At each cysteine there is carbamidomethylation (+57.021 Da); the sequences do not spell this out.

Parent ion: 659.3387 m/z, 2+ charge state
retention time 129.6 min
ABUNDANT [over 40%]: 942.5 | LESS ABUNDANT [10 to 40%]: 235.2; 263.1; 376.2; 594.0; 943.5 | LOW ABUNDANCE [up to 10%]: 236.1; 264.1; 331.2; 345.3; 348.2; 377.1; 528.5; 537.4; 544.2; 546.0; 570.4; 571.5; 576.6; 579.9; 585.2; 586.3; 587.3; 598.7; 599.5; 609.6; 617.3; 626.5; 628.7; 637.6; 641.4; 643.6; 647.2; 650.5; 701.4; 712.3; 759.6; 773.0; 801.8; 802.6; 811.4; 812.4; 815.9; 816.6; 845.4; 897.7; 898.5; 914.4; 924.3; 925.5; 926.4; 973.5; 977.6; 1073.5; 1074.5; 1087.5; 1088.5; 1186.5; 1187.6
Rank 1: DFIPGSDQLNVI
Match probability: 99%
Modifications: none | Error: +1.2 ppm | Explained intensity: 66% | From protein: Collagen alpha-1(VI) chain (COL6A1, P12109) | Position in protein: 761-772 | Organism: Homo sapiens
Assignments: 942.5 (y9), 943.5 (y9 iso1), 376.2 (b3), 263.1 (b2), 235.2 (a2), 650.5 (p-H2O²⁺), 377.1 (b3 iso1), 1087.5 (b10), 617.3 (b6), 1186.5 (b11), 348.2 (a3), 345.3 (y3), 701.4 (y6), 973.5 (b9), 1088.5 (b10 iso1), 1187.6 (b11 iso1)

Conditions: Species of origin: Homo sapiens. Experimental condition: method: Orbitrap Fusion Lumos, chymotrypsin digest, CID. Digestion enzyme: chymotrypsin. Method used for fragmentation: CID. Fragment tolerance: 0.5 m/z.